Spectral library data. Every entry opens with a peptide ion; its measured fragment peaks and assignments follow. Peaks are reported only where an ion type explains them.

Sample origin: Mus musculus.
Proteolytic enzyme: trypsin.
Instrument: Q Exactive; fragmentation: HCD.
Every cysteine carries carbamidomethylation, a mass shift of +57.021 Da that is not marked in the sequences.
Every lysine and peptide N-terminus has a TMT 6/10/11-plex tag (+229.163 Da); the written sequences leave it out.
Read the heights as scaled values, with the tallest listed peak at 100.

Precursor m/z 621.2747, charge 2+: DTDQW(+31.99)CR
112.087; 15 = immonium R-NH3
133.043; 14 = immonium C(cam)
158.093; 23 = y1-NH3
175.119; 38 = y1
230.170; 35 = tag ion
318.123; 11 = y2-NH3
335.150; 9 = y2
345.197; 44 = b1
418.249; 7 = a2
446.245; 19 = b2
536.192; 45 = y3-NH3
561.272; 100 = b3
663.268; 8 = y4-H2O
664.250; 10 = y4-NH3
681.277; 47 = y4
689.330; 24 = b4
879.408; 8 = a5
897.352; 25 = y6
907.401; 9 = b5
Match probability: 0.90